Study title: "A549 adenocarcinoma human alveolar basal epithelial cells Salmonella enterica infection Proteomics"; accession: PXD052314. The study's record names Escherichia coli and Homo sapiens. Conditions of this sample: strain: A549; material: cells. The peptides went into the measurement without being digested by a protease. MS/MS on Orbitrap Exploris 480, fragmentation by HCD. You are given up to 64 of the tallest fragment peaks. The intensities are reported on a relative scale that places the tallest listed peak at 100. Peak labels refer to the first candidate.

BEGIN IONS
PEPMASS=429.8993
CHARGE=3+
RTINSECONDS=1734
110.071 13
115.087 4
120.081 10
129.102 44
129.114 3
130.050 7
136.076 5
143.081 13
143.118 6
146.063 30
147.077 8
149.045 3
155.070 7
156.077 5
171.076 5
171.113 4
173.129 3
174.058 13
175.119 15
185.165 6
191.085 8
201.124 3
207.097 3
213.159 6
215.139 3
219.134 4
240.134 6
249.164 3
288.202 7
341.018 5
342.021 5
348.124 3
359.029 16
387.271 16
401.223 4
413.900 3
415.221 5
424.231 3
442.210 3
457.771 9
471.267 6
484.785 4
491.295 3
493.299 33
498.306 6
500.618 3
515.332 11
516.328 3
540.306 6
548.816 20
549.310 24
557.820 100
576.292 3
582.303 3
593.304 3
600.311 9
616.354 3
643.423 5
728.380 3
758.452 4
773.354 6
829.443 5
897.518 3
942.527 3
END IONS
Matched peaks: 175.119 = y1 +R; 288.202 = y2 +L; 387.271 = y3 +V; 515.332 = y4 +Q; 643.423 = y5 +K; 758.452 = y6 +D; 493.299 = y8++ +AR; 557.820 = y9++ +E; 174.058 = b1 +[Acetyl]-M; 773.354 = b6; 498.306 = y4-NH3; 897.518 = y7-NH3; 484.785 = y8-NH3++; 548.816 = y9-H2O++; 549.310 = y9-NH3++; 442.210 = b7-H2O++; 146.063 = a1; 185.165 = VL-CO internal; 213.159 = VL internal; 471.267 = ARDK internal; 129.114 = imm R
Likeliest peptide: [Acetyl]-MEARDKQVLR (prob. 0.99)
Modifications: acetylation on the N-terminus | Elemental formula: C53H94N18O17S | Calculated monoisotopic mass: 1286.6765 Da | Protein: Death domain-containing protein CRADD (CRADD, P78560) | Precursor neutral mass: 1286.676 Da